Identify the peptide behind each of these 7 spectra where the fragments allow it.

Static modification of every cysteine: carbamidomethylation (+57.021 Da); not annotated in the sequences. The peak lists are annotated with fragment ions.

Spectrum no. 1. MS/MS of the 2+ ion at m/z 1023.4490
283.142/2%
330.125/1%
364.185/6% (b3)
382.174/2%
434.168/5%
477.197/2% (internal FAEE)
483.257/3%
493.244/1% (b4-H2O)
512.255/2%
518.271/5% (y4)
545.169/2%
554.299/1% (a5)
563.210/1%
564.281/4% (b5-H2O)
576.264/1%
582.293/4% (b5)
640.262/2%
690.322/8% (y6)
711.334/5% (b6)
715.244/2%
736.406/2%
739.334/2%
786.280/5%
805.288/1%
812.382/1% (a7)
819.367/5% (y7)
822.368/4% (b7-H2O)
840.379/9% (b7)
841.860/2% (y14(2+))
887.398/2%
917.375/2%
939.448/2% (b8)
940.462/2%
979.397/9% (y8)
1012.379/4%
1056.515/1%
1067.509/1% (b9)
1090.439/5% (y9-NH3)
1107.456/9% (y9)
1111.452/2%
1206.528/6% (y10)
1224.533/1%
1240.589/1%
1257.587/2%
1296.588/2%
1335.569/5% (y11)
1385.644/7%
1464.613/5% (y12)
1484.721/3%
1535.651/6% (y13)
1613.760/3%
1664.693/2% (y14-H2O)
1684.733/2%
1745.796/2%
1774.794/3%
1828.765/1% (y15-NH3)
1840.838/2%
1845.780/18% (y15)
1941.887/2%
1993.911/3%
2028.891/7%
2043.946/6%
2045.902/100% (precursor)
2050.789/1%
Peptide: TVYFAEEVQCEGN(+0.98)SFHK
Probability: 98%

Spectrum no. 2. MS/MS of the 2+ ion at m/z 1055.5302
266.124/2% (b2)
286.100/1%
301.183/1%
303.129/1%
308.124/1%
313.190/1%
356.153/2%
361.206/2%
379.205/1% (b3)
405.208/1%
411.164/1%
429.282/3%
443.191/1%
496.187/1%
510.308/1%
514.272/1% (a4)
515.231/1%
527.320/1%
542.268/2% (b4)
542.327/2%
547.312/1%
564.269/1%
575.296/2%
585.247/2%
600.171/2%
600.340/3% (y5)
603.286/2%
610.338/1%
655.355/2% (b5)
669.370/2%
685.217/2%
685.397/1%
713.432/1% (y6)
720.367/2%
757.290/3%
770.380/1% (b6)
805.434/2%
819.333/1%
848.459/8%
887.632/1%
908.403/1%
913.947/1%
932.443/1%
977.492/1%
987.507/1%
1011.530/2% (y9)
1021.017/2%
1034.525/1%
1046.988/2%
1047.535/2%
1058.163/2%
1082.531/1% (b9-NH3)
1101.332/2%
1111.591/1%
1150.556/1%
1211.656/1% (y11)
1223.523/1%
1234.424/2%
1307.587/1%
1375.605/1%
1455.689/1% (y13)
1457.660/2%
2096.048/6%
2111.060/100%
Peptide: HQLYIDETVN(-17.03)SNIPTNLR
Probability: 20%
Alternatives: HQLYIDETVNSN(-17.03)IPTNLR, 20%
The site of the modification is ambiguous.

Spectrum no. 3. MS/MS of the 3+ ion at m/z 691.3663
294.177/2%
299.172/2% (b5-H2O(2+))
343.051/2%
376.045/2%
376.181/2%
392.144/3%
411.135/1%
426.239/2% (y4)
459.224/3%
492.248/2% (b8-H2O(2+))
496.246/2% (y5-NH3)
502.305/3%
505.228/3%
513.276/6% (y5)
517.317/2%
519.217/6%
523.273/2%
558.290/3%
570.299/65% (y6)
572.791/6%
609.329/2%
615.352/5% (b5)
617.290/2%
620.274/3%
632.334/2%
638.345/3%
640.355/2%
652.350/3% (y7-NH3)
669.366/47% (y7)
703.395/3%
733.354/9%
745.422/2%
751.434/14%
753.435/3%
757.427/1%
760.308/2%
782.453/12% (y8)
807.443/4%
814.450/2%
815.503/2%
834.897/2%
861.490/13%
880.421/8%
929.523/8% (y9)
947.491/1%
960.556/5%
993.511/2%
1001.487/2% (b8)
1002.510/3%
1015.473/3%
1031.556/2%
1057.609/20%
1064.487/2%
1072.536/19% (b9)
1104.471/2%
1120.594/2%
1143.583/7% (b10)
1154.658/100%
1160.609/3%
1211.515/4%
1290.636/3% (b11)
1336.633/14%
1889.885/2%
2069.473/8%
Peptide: KLLEMEEQAAFLVGSAT(-18.01)PR
Probability: 65%
Alternatives: KLLEMEEQAAFLVGS(-18.01)ATPR, 20%
The site of the modification is ambiguous.

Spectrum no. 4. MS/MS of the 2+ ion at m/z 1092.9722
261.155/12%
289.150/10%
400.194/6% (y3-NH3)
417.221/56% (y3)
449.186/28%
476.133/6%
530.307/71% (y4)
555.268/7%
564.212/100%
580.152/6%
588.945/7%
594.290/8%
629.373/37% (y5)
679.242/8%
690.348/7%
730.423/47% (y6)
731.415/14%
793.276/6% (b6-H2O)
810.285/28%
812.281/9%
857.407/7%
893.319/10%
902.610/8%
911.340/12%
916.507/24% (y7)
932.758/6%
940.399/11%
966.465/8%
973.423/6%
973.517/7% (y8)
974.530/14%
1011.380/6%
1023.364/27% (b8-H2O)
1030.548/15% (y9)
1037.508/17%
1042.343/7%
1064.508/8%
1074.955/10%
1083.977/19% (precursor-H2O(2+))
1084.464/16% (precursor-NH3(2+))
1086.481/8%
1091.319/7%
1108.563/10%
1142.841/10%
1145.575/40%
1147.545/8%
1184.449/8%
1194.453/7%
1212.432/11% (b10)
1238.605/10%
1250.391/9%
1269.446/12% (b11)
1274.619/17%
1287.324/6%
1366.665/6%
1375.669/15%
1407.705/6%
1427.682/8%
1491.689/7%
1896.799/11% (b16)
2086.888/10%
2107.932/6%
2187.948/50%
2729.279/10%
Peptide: (+27.99)-VYCDMNTENGGWTVIQNR
Probability: 35%

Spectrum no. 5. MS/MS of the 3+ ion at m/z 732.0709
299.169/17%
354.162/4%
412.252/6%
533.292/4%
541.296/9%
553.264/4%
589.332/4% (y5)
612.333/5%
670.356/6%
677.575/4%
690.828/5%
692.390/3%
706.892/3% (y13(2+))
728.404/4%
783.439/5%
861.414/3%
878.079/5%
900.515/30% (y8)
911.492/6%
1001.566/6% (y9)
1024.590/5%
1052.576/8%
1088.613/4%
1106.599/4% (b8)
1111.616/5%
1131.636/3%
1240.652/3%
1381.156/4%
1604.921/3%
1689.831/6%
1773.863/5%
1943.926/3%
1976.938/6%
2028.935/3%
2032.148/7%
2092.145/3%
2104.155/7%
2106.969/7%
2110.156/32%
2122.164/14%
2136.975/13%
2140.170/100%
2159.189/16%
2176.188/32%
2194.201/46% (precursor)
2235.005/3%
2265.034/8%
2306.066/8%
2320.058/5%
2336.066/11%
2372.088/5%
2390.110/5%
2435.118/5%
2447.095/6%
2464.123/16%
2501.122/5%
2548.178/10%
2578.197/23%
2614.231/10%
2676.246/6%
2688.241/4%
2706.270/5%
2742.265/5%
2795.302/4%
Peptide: YTK(+162.05)KVPQVSTPTLVEVSR
Probability: 15%
Alternatives: YTKK(+162.05)VPQVSTPTLVEVSR, 15%
The site of the modification is ambiguous.

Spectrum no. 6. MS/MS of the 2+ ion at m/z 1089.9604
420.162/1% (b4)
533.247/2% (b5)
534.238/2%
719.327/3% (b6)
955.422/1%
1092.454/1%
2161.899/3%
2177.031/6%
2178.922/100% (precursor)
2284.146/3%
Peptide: QD(-18.01)GHLWCSTTSNYEQDQK
Probability: 10%
Alternatives: QDGHLWCSTTSNYEQD(-18.01)QK, 5%; QDGHLWCS(-18.01)TTSNYEQDQK, 5%; QDGHLWCSTTS(-18.01)NYEQDQK, 5%
The site of the modification is ambiguous.

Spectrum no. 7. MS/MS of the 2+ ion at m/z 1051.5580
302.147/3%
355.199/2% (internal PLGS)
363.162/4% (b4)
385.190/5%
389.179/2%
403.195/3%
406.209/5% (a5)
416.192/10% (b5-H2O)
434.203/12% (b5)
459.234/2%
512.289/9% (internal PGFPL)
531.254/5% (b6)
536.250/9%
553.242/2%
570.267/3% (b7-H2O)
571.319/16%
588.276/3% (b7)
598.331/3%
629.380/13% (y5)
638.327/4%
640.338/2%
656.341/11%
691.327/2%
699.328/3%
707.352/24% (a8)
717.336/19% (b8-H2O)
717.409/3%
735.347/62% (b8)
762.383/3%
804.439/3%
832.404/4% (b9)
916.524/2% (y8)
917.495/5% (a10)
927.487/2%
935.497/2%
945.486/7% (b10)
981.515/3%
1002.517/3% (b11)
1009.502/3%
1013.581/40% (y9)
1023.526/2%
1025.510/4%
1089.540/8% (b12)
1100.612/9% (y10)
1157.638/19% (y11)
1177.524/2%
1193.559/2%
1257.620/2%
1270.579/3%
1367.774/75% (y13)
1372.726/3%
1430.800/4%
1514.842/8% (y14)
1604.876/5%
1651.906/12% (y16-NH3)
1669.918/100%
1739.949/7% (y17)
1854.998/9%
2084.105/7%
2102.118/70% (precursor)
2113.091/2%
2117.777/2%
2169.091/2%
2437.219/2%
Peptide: TFGGAPGFPLGSPLSSPVFPR(+14.02)
Probability: 85%

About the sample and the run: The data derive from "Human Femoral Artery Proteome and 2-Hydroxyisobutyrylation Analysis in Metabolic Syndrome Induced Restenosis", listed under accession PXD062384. Source organism: Homo sapiens. The study examines how metabolic syndrome relates to restenosis after stenting in peripheral arterial disease, profiling the proteome and lysine 2-hydroxyisobutyrylation (Khib) in human femoral artery tissue. Whole-proteome and Khib-modified peptide analyses were performed on restenotic vessels from patients with and without metabolic syndrome. The digesting enzyme was trypsin. The instrument in this experiment was timsTOF Pro. The software merged each recognised isotope cluster into one peak at charge 1.